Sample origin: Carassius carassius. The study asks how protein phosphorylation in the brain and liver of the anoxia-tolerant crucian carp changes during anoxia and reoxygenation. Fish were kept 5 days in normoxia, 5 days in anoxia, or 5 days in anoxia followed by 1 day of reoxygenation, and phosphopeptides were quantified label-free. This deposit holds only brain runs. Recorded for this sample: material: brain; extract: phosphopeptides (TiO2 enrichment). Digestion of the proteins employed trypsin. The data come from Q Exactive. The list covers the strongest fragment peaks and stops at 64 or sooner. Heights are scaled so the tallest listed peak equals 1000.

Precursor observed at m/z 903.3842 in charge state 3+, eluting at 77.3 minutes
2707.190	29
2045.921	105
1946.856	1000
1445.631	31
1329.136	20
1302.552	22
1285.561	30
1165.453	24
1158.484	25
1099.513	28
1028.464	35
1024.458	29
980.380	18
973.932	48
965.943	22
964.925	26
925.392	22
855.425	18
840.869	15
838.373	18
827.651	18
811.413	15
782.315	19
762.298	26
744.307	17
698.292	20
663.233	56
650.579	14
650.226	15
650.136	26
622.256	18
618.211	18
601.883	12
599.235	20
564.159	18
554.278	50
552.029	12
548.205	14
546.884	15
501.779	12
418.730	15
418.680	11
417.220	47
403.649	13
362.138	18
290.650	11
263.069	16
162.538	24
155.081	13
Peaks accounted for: int PG 155.081, int DM(+15.99) 263.069, int DM(+15.99)V 362.138, y4+ 417.220, y5+ 554.278, b5+ 564.159, b6+ 663.233, b7-CH4SO+ 698.292, b7+ 762.298, y8+ 811.413, y18++ 925.392, y19-H2O++ 964.925, y19++ 973.932, y10+ 1028.464, y11+ 1099.513, y13+ 1285.561, y19+ 1946.856, y20+ 2045.921
ID: DGEDM(+15.99)VVPGLYAC(+57.02)GEAGC(+57.02)ASVHGANR
Confidence: 90%
Modified residues: oxidation on M5, carbamidomethylation on C13 and carbamidomethylation on C18; Error: -4.3 ppm; Matched intensity: 73%; From protein: Succinate dehydrogenase [ubiquinone] flavoprotein subunit, mitochondrial (sdha, A0A6P6LWZ8); Location: 424-449; Residues whose order the peaks leave open: D1-M5, G9-C13, G14-E15, G17-C18, A19-V21, G23-R26